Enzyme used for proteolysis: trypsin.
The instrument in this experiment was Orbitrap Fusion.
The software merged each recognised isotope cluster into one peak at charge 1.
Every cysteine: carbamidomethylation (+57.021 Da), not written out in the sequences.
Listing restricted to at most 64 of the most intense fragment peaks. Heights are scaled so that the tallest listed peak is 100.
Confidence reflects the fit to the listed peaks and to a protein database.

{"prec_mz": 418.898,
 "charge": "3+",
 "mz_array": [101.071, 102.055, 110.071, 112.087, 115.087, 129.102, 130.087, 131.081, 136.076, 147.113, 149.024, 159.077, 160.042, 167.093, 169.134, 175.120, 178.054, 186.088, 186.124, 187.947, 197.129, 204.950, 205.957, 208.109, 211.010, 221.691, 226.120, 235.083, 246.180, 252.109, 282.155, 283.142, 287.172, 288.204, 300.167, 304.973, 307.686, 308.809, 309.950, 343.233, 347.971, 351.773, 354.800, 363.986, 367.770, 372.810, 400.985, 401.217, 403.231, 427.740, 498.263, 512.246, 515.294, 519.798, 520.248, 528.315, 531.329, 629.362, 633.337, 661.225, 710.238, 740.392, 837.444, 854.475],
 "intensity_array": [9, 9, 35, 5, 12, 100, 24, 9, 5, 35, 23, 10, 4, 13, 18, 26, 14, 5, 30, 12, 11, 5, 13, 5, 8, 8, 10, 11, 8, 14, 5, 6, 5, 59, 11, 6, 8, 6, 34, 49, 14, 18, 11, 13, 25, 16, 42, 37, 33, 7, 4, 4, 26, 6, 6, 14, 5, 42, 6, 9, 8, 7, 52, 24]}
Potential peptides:
* TGKNPQTGQPVK, probability 99%
Theoretical neutral mass: 1253.6728 Da
Share of listed intensity explained: 41%
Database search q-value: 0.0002
Order taken from the database: T1-G2, G8-Q9
Peak assignments: 101.071 -> Imm-Q | 129.102 -> y1-H2O | 130.087 -> y1-NH3 | 131.081 -> a2 | 147.113 -> y1 | 159.077 -> b2 | 246.180 -> y2 | 283.142 -> int GQP | 287.172 -> b3 | 300.167 -> int GKN | 343.233 -> y3 | 401.217 -> b4 | 427.740 -> y8^2 | 498.263 -> b5 | 512.246 -> int PQTGQ | 528.315 -> y5 | 629.362 -> y6 | 740.392 -> y7-NH3 | 837.444 -> y8-NH3 | 854.475 -> y8